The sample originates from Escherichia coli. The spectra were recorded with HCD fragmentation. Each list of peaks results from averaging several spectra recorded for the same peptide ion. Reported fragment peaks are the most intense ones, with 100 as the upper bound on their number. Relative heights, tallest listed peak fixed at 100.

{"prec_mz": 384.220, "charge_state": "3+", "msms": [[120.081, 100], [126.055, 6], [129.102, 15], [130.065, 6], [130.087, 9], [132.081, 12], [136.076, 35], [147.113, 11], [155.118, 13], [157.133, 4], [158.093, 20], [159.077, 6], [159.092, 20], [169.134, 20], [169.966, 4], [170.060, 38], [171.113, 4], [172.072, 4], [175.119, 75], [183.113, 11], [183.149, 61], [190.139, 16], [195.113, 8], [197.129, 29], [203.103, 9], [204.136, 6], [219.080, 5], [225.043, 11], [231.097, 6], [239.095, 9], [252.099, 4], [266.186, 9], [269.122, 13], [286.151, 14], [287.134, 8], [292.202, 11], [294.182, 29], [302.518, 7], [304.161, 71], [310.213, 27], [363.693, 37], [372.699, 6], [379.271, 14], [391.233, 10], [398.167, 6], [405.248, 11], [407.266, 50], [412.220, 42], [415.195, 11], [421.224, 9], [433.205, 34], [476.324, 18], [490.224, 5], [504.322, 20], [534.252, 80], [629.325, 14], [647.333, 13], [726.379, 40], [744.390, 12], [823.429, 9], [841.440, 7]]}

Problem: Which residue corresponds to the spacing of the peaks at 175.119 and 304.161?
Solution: Here the gap is 129.042, a match for glutamate (E) with its residue mass of 129.043.

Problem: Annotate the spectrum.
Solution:
ion	m/z
y1-NH3	158.09
a2	169.13
y1	175.12
PP internal	195.11
b2	197.13
TE-CO internal	203.10
TE internal	231.10
y2-H2O	286.15
y2-NH3	287.13
b3-H2O	292.20
y2	304.16
b3	310.21
y6-H2O++	363.69
y6++	372.70
a4	379.27
PLPP internal	405.25
b4	407.27
y7-H2O++	412.22
y3-H2O	415.20
y7++	421.22
y3	433.21
a5	476.32
b5	504.32
y4	534.25
y5-H2O	629.33
y5	647.33
y6-H2O	726.38
y6	744.39
y7-H2O	823.43
y7	841.44

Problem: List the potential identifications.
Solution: VPLPPLTEER
Probability correct: 99%